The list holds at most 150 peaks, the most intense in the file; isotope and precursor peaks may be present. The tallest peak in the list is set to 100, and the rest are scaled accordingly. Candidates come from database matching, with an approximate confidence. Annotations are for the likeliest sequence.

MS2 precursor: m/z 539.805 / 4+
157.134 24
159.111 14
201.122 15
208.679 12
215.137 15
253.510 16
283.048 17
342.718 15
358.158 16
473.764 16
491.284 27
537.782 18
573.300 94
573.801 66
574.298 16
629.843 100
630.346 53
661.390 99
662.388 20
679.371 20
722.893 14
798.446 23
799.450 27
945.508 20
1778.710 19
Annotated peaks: 159.111 [y_3²⁺] | 491.284 [y_5] | 661.390 [y_7] | 798.446 [y_8] | 945.508 [y_9] | 537.782 [y_10²⁺] | 573.300 [y_11²⁺] | 629.843 [y_12²⁺] | 679.371 [y_13²⁺] | 722.893 [y_14²⁺] | 799.450 [b_7] | 201.122 [LS internal] | 358.158 [LED internal] | 573.801 [y_11²⁺ M+1] | 574.298 [y_11²⁺ M+2] | 630.346 [y_12²⁺ M+1] | 662.388 [y_7 M+1]
ID: IKLEDLSVLAEFHGISSGLK
Match probability: 99%
Modifications: none; Bond coverage: 10 of 19; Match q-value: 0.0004; Neutral mass: 2155.191 Da; Residues the ladder does not order: I1-L6, G14-I15, G18-K20

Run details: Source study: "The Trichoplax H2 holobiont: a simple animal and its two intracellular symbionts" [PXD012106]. Biological source: Trichoplax sp. H2. The sample: material: whole animals. Digestion was done with trypsin. How were the spectra acquired? On Q Exactive, using HCD.